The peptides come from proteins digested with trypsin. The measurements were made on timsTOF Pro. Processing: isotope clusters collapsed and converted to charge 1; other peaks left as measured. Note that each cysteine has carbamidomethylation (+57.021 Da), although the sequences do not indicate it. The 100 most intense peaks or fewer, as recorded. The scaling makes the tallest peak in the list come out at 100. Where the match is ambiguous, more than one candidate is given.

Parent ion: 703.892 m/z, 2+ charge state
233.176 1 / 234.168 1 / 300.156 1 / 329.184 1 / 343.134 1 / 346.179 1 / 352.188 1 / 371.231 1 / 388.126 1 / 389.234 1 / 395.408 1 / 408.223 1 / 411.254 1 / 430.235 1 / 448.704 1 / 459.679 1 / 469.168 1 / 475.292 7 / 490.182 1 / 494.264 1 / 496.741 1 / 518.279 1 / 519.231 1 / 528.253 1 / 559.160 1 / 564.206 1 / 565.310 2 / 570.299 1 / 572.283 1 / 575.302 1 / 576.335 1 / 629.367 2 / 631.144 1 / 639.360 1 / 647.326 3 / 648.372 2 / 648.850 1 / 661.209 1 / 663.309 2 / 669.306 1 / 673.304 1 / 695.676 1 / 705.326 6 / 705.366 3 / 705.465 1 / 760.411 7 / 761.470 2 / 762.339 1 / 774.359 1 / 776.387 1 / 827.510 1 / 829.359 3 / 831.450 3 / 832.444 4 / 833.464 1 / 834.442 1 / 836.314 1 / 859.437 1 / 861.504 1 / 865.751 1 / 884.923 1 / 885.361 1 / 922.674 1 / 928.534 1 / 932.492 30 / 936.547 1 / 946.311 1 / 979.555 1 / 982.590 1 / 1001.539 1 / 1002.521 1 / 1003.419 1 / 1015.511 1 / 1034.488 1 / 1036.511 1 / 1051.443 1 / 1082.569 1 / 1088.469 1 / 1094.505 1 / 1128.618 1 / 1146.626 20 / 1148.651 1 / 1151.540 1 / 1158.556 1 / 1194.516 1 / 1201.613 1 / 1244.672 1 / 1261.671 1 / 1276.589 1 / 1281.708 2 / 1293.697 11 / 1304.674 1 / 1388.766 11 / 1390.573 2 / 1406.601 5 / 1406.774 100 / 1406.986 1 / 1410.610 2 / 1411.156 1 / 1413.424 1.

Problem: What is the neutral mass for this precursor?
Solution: Multiplying (m/z − 1.00728) by 2 gives a neutral mass of 1405.769 Da.

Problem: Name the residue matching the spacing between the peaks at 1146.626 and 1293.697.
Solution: With a residue mass of 147.068, phenylalanine (F) matches the gap of 147.071.

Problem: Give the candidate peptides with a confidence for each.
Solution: LFK[hydroxyisobutyryl]TALEEEIK
ID confidence: 90%

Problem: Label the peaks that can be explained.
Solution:
mz,ion
518.279,y4
647.326,y5
760.411,y6
831.450,y7
932.492,y8
1146.626,y9
1293.697,y10
475.292,b3
576.335,b4
371.231,y3-H2O
1128.618,y9-H2O
629.367,b5-H2O
1406.774,precursor